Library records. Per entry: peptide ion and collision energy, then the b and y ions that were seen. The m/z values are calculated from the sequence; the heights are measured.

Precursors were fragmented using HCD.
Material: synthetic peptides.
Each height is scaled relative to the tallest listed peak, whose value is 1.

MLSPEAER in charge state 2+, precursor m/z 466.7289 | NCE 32
175.119 0.140 y1
245.132 0.360 b2
301.151 0.500 y5++
304.162 0.030 y2
332.164 0.270 b3
344.667 0.050 y6++
375.199 0.210 y3
504.241 0.170 y4
601.294 1.000 y5
688.326 0.870 y6
801.410 0.150 y7

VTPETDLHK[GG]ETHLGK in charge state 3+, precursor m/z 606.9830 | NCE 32
147.113 0.160 y1
201.123 0.320 b2
204.134 0.150 y2
317.218 0.160 y3
454.277 0.040 y4
463.756 0.080 y7++
528.266 0.040 b5
532.286 0.090 y8++
555.325 0.090 y5
588.828 0.170 y9++
643.293 0.040 b6
646.341 0.040 y10++
684.367 0.090 y6
696.865 0.390 y11++
761.386 0.260 y12++
809.913 1.000 y13++
860.437 0.090 y14++
926.505 0.250 y7
1063.564 0.130 y8

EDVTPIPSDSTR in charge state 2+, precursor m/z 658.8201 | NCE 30
175.119 0.160 y1
245.077 0.210 b2
331.659 0.060 y6++
344.145 0.140 b3
363.199 0.060 y3
436.727 0.050 y8++
445.193 0.100 b4
487.251 0.080 y9++
662.310 0.630 y6
775.394 0.030 y7
872.447 1.000 y8
973.495 0.170 y9

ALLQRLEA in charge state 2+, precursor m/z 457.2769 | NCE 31
185.128 0.230 b2
365.216 0.030 y6++
488.283 0.130 y4
582.372 0.060 b5
616.341 0.480 y5
695.456 0.020 b6
729.425 1.000 y6
842.509 0.070 y7

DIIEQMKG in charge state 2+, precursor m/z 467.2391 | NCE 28
204.134 0.130 y2
229.118 0.360 b2
335.175 0.130 y3
342.202 0.040 b3
353.184 0.100 y6++
463.233 0.130 y4
471.245 0.010 b4
592.276 0.440 y5
705.360 1.000 y6

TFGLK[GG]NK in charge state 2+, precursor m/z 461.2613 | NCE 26
147.113 0.020 y1
249.123 0.180 b2
261.156 0.070 y2
306.145 0.070 b3
410.737 0.120 y6++
503.294 0.150 y3
616.378 0.090 y4
661.367 0.010 b5
673.399 1.000 y5
820.468 0.050 y6

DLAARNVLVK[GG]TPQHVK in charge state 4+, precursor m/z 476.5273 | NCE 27
147.113 0.110 y1
229.118 0.270 b2
246.181 0.050 y2
300.155 0.030 b3
304.679 0.060 y5++
355.203 0.040 y6++
370.706 0.020 b7++
383.240 0.050 y3
476.272 0.500 y7++
511.299 0.020 y4
525.806 0.220 y8++
527.294 0.030 b5
535.318 0.110 y13+++
558.997 1.000 y14+++
582.348 0.110 y9++
596.692 0.030 y15+++
608.352 0.440 y5
641.337 0.060 b6
709.399 0.280 y6
740.405 0.060 b7
951.537 0.130 y7
1050.605 0.080 y8

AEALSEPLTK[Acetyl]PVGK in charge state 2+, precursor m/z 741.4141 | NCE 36
147.113 0.020 y1
201.087 0.960 b2
204.134 0.270 y2
272.124 0.800 b3
303.203 0.050 y3
385.208 0.030 b4
400.255 1.000 y4
441.276 0.080 y8++
472.240 0.020 b5
570.361 0.180 y5
671.409 0.180 y6
784.493 0.070 y7
881.545 0.710 y8
1010.588 0.060 y9
1097.620 0.170 y10
1210.704 0.020 y11

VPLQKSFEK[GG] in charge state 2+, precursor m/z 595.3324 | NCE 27
197.128 0.110 b2
261.156 0.180 y1
310.213 0.020 b3
390.198 0.040 y2
438.271 0.040 b4
497.272 0.060 y7++
545.798 1.000 y8++
566.366 0.020 b5
624.299 0.040 y4
752.394 0.100 y5
880.452 0.140 y6
929.509 0.090 b8
993.536 0.230 y7
1090.589 0.100 y8